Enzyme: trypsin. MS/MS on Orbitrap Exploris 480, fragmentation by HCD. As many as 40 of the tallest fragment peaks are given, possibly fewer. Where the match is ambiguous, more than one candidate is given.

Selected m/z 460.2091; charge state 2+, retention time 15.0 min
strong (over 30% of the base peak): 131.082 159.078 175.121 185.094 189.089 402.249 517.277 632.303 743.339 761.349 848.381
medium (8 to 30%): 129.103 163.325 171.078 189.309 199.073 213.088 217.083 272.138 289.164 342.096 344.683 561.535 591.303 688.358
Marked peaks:
y1: 175.121
y2: 289.164
y3: 402.249
y4: 517.277
y5: 632.303
y6: 761.349
y7: 848.381
b2: 159.078
y2-NH3: 272.138
y6-H2O: 743.339
a2: 131.082
internal SE-CO: 189.089
internal SE-H2O: 199.073
internal SE: 217.083
Shortlist:
- ASEDDLNR [99%]
Monoisotopic mass: 918.4043 Da | Matched intensity: 71% | Precursor neutral mass: 918.404 Da | Order not fixed by the main ion series: none